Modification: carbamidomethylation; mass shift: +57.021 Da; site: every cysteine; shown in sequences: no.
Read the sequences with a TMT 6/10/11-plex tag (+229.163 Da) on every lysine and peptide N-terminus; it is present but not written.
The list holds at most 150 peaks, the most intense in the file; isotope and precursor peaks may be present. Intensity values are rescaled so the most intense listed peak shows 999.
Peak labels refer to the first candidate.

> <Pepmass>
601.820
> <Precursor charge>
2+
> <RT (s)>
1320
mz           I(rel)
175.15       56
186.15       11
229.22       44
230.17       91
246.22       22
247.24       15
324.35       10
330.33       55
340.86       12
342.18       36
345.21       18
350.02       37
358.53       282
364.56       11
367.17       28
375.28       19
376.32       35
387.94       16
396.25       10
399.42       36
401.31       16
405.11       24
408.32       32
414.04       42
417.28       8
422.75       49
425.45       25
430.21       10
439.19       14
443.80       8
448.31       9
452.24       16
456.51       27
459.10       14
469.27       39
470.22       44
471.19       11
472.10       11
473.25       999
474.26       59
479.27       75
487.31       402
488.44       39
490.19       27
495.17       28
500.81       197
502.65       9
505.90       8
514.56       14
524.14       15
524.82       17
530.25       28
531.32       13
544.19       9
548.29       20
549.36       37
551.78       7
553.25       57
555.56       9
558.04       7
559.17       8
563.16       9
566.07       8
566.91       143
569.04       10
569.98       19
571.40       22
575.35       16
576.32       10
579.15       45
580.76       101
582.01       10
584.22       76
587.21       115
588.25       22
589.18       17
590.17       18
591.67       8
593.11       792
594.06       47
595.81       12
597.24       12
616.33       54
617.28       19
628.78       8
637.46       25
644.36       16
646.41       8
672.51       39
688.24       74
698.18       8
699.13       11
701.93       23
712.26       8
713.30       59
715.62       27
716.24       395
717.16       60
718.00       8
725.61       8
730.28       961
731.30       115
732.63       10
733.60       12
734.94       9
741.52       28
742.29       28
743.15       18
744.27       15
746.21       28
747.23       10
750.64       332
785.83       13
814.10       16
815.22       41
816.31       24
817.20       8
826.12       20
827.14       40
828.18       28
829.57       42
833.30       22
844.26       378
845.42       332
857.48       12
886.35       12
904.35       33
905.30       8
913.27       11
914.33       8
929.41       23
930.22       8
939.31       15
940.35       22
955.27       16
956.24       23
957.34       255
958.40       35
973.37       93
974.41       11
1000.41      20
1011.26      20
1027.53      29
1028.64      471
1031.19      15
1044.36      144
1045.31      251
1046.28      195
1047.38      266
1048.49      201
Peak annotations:
175.15  y1
246.22  y2
330.33  a1
342.18  y3-17
470.22  y4-17
471.19  y4-17+i
473.25  b2
474.26  b2+i
487.31  y4
488.44  y4+i
587.21  b3
588.25  b3+i
593.11  parent-18(2+)
616.33  y5
617.28  y5+i
713.30  y6-17
716.24  b4
717.16  b4+i
730.28  y6
731.30  y6+i
844.26  b5
940.35  b6-17
957.34  b6
958.40  b6+i
1028.64  b7
Plausible peptides:
1) QDNEQLAR, very strong, 99%
Modifications: only the fixed ones
Calculated monoisotopic mass: 1201.6254 Da
Share of listed intensity explained: 53%
Bonds covered: 6 of 7
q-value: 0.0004
Measured neutral mass: 1201.625 Da
Residues the ladder does not order: Q1-D2

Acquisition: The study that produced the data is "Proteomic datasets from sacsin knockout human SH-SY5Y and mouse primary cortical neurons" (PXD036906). Sample from Mus musculus. Peptides were produced with trypsin as the protease. Precursor fragmentation: CID. Low-resolution MS/MS; allow 0.5 m/z on fragment masses.